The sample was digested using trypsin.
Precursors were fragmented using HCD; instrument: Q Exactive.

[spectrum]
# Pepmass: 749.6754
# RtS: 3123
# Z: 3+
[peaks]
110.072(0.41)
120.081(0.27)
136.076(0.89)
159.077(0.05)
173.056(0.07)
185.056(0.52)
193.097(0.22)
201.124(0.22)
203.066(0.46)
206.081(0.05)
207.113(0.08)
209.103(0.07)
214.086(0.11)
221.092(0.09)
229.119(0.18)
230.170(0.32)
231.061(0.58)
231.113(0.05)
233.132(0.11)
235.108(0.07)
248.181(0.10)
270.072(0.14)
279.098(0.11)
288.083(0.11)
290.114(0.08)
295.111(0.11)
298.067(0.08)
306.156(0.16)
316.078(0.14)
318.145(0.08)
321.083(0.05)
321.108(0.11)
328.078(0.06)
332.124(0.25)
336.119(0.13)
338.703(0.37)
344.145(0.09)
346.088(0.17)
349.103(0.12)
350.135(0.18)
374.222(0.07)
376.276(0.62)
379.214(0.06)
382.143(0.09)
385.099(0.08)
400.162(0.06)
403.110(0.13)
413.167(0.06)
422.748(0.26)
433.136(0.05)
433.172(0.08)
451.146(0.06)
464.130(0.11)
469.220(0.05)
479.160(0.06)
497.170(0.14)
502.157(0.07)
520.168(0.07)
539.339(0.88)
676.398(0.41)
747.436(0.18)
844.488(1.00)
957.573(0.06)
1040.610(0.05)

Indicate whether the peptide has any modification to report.
Yes. On the peptide: oxidation on M11 and a TMT 6/10/11-plex tag on K17.

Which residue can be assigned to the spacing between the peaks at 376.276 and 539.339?
Peak-to-peak difference 163.063; matches tyrosine (Y), residue mass 163.063.

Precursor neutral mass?
It comes to 2246.004 Da, via (m/z − 1.00728) × 3.

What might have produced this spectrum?
1. DDDGYDLDSFM(ox)IPAHYK(tmt): 0.99

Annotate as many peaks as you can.
376.276 -> y1, 539.339 -> y2, 676.398 -> y3, 338.703 -> y3 2+, 747.436 -> y4, 374.222 -> y4 2+, 844.488 -> y5, 422.748 -> y5 2+, 957.573 -> y6, 231.061 -> b2, 346.088 -> b3, 403.110 -> b4, 1040.610 -> y7-CH4SO, 328.078 -> b3-H2O, 385.099 -> b4-H2O, 203.066 -> a2, 173.056 -> internal DG, 193.097 -> internal GY-CO, 201.124 -> internal DL-CO, 207.113 -> internal SF-CO, 209.103 -> internal AH, 221.092 -> internal GY, 229.119 -> internal DL, 235.108 -> internal SF, 279.098 -> internal YD, 288.083 -> internal DDG, 295.111 -> internal FM(ox), 306.156 -> internal PAH, 332.124 -> internal DSF-H2O, 336.119 -> internal DGY, 344.145 -> internal DLD, 350.135 -> internal DSF, 382.143 -> internal SFM(ox), 451.146 -> internal DDGY, 469.220 -> internal PAHY, 497.170 -> internal DSFM(ox), 110.072 -> imm(H), 120.081 -> imm(F), 136.076 -> imm(Y), 230.170 -> tag ion

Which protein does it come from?
Hypoxanthine phosphoribosyltransferase (PF3D7_1012400, Q8IJS1), residues 21 to 37.

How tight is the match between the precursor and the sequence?
The error is +0.1 ppm, given a calculated m/z of 749.6753.